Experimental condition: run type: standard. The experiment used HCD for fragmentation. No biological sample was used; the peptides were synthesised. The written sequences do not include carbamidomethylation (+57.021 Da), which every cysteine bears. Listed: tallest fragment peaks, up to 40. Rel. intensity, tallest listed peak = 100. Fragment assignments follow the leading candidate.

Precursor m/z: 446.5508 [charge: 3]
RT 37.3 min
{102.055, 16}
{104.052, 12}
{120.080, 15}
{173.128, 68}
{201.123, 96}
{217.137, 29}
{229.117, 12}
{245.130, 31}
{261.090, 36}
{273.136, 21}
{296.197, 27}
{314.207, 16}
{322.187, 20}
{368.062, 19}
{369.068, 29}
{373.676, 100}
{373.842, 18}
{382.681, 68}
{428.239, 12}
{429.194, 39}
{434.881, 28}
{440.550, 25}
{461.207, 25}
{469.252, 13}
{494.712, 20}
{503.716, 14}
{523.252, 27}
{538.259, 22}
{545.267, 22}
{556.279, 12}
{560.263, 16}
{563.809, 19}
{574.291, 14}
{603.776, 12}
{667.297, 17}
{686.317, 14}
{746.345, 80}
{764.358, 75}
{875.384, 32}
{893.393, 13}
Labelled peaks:
373.68  y(6)-H2O++
201.12  b(2)+
746.35  y(6)-H2O+
764.36  y(6)+
382.68  y(6)++
173.13  a(2)+
261.09  ME internal
875.38  y(7)-H2O+
245.13  LM internal
217.14  LM-CO internal
296.20  b(3)-H2O+
461.21  SLME internal
440.55  precursor-H2O+++
538.26  y(4)+
322.19  y(2)+
667.30  y(5)+
560.26  y(9)-H2O++
314.21  b(3)+
102.06  imm(E)
120.08  imm(F)
574.29  b(5)+
503.72  y(8)-H2O++
893.39  y(7)+
603.78  y(10)-H2O++
556.28  b(5)-H2O+
104.05  imm(M)
Rank 1: LSLMEPESEFR, 0.99
Mods: none; Elemental formula: C58H92N14O20S; Calculated monoisotopic mass: 1336.6333 Da; Precursor error: -2.0 ppm; Matched intensity: 75%; Order not shown by the fragments: L1-S2, S8-E9, F10-R11